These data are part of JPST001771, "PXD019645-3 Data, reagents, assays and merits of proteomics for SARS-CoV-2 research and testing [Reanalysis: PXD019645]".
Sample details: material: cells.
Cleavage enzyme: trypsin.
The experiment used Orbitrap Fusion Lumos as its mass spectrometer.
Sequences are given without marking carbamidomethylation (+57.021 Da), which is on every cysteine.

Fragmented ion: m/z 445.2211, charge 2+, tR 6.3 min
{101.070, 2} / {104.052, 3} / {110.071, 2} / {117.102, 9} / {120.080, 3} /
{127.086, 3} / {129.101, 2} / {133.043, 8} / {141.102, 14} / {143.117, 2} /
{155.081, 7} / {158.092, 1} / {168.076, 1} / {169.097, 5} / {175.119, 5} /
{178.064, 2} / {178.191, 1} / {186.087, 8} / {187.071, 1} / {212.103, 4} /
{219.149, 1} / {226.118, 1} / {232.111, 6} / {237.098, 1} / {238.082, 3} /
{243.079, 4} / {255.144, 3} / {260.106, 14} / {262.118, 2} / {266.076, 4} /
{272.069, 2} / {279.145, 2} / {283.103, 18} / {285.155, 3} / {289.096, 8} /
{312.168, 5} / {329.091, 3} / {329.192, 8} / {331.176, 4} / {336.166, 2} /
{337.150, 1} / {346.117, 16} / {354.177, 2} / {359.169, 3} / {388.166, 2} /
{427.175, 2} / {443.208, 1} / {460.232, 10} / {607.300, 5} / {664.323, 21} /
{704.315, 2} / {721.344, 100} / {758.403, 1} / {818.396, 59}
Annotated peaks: 175.119 -> y1 +R; 329.192 -> y3 +GP; 460.232 -> y4 +M; 607.300 -> y5 +F; 664.323 -> y6 +G; 721.344 -> y7 +G; 818.396 -> y8 +P; 169.097 -> b2 +AP; 226.118 -> b3 +G; 158.092 -> y1-NH3; 255.144 -> y2-NH3; 312.168 -> y3-NH3; 443.208 -> y4-NH3; 704.315 -> y7-NH3; 141.102 -> a2; 127.086 -> PG-CO internal; 155.081 -> PG internal; 212.103 -> PGG internal; 262.118 -> GGF internal; 359.169 -> PGGF internal; 104.052 -> imm M; 120.080 -> imm F
Peptide: APGGFMGPR 99%
Modifications: none
Precursor mass error: +0.0 ppm
Matched intensity: 66%
Bond coverage: 7 of 8
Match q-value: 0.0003
Order not fixed by the main ion series: G7-P8